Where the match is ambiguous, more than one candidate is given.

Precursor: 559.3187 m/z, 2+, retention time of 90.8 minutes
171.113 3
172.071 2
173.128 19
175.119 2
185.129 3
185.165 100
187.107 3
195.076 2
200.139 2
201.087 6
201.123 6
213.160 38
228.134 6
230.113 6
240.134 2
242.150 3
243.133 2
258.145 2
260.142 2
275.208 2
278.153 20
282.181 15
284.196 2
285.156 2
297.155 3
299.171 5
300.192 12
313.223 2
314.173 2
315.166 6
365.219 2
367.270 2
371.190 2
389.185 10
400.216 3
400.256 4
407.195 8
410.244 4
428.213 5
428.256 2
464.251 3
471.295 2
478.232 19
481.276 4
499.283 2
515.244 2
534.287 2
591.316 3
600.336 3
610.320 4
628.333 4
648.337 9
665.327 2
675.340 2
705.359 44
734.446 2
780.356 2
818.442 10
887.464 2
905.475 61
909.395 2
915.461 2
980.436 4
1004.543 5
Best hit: LVSLGGIAEMK - very high, 99%
Mods: none | Elemental formula: C49H88N12O15S | Mass error: +1.4 ppm | From protein: Carbon monoxide dehydrogenase, medium subunit, putative (SPO1520, Q5LT94) | Observed mass: 1116.623 Da | Order not fixed by the main ion series: M10-K11
Peak assignments:
* 171.11 = LG internal
* 173.13 = SL-CO internal
* 185.13 = IA internal
* 185.17 = a2
* 187.11 = VS internal
* 201.09 = AE internal
* 201.12 = SL internal
* 213.16 = b2
* 228.13 = LGG internal
* 240.13 = SLG-H2O internal
* 242.15 = GIA internal
* 258.15 = SLG internal
* 260.14 = y2-H2O
* 278.15 = y2
* 282.18 = b3-H2O
* 299.17 = GGIA internal
* 300.19 = b3
* 314.17 = IAE internal
* 315.17 = SLGG internal
* 371.19 = GIAE internal
* 389.19 = y3-H2O
* 407.20 = y3
* 478.23 = y4
* 591.32 = y5
* 648.34 = y6
* 705.36 = y7
* 818.44 = y8
* 887.46 = y9-H2O
* 905.48 = y9
* 1004.54 = y10
Apparently also in the isolation window: TQLVAALAEDMGSDKK [z=3] - b2 230.11, y2 275.21, y5 534.29, y6 665.33, y7 780.36, y8 909.40, y9 980.44

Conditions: Organisms in this study: Alteromonas macleodii and Ruegeria pomeroyi DSS-3. Conditions of this sample: strain: DSS-3; material: cells; medium: glucose + acetate. The digestion used trypsin. Instrument used: Orbitrap Fusion.